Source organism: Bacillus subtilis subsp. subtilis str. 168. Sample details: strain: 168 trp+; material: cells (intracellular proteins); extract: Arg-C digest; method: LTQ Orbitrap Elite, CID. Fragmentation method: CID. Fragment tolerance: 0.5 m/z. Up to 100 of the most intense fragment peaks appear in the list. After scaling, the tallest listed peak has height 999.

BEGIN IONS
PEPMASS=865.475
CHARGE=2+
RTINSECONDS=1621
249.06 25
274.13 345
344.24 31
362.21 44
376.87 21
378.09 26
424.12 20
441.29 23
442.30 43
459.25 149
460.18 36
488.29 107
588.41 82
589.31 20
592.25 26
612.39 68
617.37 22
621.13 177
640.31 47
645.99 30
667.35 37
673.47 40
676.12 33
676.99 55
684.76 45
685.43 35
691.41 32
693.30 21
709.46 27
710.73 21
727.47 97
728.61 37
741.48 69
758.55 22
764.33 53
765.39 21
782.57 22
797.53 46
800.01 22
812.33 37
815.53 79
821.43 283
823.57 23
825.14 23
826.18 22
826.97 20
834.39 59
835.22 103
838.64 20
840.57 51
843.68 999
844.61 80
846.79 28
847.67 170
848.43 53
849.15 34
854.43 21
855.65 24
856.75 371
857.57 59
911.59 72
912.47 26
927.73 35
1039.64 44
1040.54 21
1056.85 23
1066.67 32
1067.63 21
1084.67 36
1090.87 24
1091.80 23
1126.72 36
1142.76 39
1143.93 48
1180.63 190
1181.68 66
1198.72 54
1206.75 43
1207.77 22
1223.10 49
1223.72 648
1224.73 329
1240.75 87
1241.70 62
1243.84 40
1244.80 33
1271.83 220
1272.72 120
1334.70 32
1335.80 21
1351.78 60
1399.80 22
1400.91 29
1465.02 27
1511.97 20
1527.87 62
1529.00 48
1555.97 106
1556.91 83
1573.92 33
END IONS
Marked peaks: y2 at 274.13; y4 at 459.25; y5 at 588.41; y11 at 1240.75; y11++ at 621.13; b2 at 249.06; b3 at 362.21; b10 at 1142.76; b11 at 1271.83; b12 at 1399.80; b14 at 1555.97; y4-H2O at 441.29; y4-NH3 at 442.30; y6-NH3 at 727.47; y7-NH3 at 840.57; y8-NH3 at 911.59; y9-NH3 at 1039.64; y10-NH3 at 1126.72; y11-NH3 at 1223.72; y12-NH3 at 1351.78; b3-H2O at 344.24; b8-H2O at 855.65; prec-H2O++ at 856.75; y4 isotope at 460.18; y5 isotope at 589.31; y6-NH3 isotope at 728.61; y8-NH3 isotope at 912.47; y9-NH3 isotope at 1040.54; y11-NH3 isotope at 1224.73; y11 isotope at 1241.70; b11 isotope at 1272.72; b14 isotope at 1556.91
Match: TFIQPSQALREQGVR
How sure: 99%
Modified residues: none
Elemental formula: C75H124N24O23
Theoretical neutral mass: 1728.9271 Da
Intensity explained: 46%
Cleavages seen: 8 of 14
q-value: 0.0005
Protein match: Amidophosphoribosyltransferase (purF, P00497)
Organism: Bacillus subtilis